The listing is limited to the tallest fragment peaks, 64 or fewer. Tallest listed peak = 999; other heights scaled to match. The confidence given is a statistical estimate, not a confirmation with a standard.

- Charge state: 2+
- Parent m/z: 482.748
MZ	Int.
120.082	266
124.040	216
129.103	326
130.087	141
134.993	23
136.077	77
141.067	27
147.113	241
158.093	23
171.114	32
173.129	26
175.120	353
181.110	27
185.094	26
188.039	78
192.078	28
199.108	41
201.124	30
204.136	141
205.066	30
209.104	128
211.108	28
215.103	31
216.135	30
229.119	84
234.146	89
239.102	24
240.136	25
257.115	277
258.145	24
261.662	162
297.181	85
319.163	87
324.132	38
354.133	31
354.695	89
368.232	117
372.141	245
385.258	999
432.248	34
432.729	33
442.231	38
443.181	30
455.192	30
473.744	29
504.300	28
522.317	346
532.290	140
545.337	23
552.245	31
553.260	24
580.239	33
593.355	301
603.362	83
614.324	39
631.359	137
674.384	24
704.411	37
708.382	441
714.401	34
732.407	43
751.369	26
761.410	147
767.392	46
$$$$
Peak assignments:
m/z 175.120: y1
m/z 385.258: y3
m/z 522.317: y4
m/z 261.662: y4 2+
m/z 593.355: y5
m/z 297.181: y5 2+
m/z 708.382: y6
m/z 354.695: y6 2+
m/z 257.115: b2
m/z 372.141: b3
m/z 443.181: b4
m/z 580.239: b5
m/z 158.093: y1-NH3
m/z 368.232: y3-NH3
m/z 239.102: b2-H2O
m/z 354.133: b3-H2O
m/z 229.119: a2
m/z 552.245: a5
m/z 473.744: precursor-H2O 2+
m/z 181.110: int(AH-CO)
m/z 209.104: int(AH)
m/z 215.103: int(VD)
m/z 324.132: int(DAH)
Proposed sequence: [Formyl]-EVDAHPIR
Chance of being right: 0.45
Close rivals: [Formyl]-EVDAHPLR, probability 0.45
Measured neutral mass: 963.481 Da

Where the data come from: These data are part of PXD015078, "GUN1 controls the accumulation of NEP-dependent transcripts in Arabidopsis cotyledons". Source organism: Arabidopsis thaliana. Experimental condition: strain: Col-0; genotype: wild type; material: seedlings (cotyledons); treatment: lincomycin; time: 6 days after sowing; extract: soluble protein fraction. Peptides were generated by digestion with trypsin. MS instrument: Q Exactive.